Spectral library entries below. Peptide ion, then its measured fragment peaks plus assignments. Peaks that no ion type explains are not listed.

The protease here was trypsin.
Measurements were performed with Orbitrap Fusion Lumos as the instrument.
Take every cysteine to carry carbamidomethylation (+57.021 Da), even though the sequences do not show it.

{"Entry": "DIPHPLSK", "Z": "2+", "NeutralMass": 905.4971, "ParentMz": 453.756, "peak_mz": [110.071, 129.102, 130.086, 147.113, 183.149, 201.123, 207.124, 211.144, 216.134, 229.118, 234.145, 235.119, 298.177, 332.171, 347.229, 426.271, 435.236, 444.281, 532.288, 563.330, 581.341, 660.384, 678.392], "height": [2, 7, 2, 4, 3, 94, 8, 3, 4, 5, 16, 40, 7, 1, 4, 7, 2, 100, 4, 10, 22, 4, 88], "annotation": ["imm(H)", "y1-H2O", "y1-NH3", "y1", "internal IP-CO", "a2", "internal PH-CO", "internal IP", "y2-H2O", "b2", "y2", "internal PH", "a3", "internal PHP", "y3", "y4-H2O", "internal HPLS", "y4", "internal PHPLS", "y5-H2O", "y5", "y6-H2O", "y6"]}
Certainty: firm